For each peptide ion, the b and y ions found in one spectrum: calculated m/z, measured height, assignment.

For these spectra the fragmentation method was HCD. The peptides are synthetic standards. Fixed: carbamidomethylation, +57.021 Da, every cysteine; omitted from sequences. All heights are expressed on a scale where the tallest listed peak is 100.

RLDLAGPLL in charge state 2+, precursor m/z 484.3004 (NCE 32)
132.1019 9 y_1
285.1739 3 b_5^2
313.6847 3 b_6^2
342.2387 3 y_3
362.2110 1 b_7^2
385.2194 4 b_3
498.3035 6 b_4
569.3406 7 b_5
626.3621 100 b_6
723.4148 1 b_7
836.4988 17 b_8

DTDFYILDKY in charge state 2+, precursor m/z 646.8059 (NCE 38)
182.0812 30 y_1
217.0819 60 b_2
310.1761 88 y_2
332.1089 100 b_3
425.2031 62 y_3
479.1772 22 b_4
538.2871 55 y_4
642.2406 9 b_5
651.3712 34 y_5
755.3246 1 b_6
814.4345 21 y_6
961.5029 8 y_7
1076.5299 8 y_8

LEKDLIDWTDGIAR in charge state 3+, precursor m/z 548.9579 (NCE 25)
175.1190 3 y_1
243.1339 10 b_2
246.1561 8 y_2
266.1479 2 y_5^2
316.6718 12 y_6^2
356.7156 2 b_6^2
359.2401 5 y_3
409.7114 12 y_7^2
414.2291 16 b_7^2
416.2616 45 y_4
467.2249 3 y_8^2
486.2558 5 b_4
507.2687 14 b_8^2
531.2885 100 y_5
557.7926 9 b_9^2
599.3399 17 b_5
615.3060 5 b_10^2
632.3362 80 y_6
701.8699 14 y_12^2
712.4240 20 b_6
766.3912 10 y_13^2
818.4155 18 y_7
827.4509 41 b_7
933.4424 19 y_8
1013.5302 11 b_8
1286.6263 1 b_11

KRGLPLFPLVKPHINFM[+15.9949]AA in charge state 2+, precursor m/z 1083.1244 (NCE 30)
285.2033 15 b_2
308.1275 8 y_3
455.1959 5 y_4
455.3089 35 b_4
665.4457 17 b_6
673.9372 5 b_12^2
682.3229 7 y_6
742.4666 38 b_13^2
799.0087 84 b_14^2
812.5141 72 b_7
819.3818 12 y_7
856.0302 55 b_15^2
916.4346 78 y_8
929.5643 84 b_16^2
1003.0820 38 b_17^2
1019.0770 6 y_18^2
1022.6509 13 b_9
1038.6006 39 b_18^2
1044.5295 28 y_9
1121.7194 53 b_10
1143.5979 5 y_10
1249.8143 100 b_11

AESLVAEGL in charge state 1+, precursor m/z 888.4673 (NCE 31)
132.1019 7 y_1
189.1234 11 y_2
201.0870 81 b_2
288.1190 100 b_3
389.2031 15 y_4
401.2031 67 b_4
500.2715 37 b_5
571.3086 24 b_6

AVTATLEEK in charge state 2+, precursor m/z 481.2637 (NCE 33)
147.1128 11 y_1
171.1128 39 b_2
272.1605 6 b_3
276.1554 20 y_2
343.1976 1 b_4
396.2109 1 y_7^2
405.1980 18 y_3
518.2820 17 y_4
619.3297 43 y_5
690.3668 29 y_6
791.4146 100 y_7
890.4829 3 y_8

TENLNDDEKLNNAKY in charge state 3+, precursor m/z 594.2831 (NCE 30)
182.0812 12 y_1
231.0975 85 b_2
310.1761 20 y_2
345.1405 24 b_3
381.2133 7 y_3
425.7427 4 y_7^2
458.2245 2 b_4
490.2640 11 y_8^2
495.2562 6 y_4
547.7775 6 y_9^2
605.2910 12 y_10^2
609.2991 15 y_5
662.3124 48 y_11^2
718.8544 36 y_12^2
722.3832 13 y_6
775.8759 100 y_13^2
840.3972 18 y_14^2
850.4781 7 y_7
979.5208 4 y_8
1094.5476 5 y_9
1209.5746 6 y_10
1323.6176 8 y_11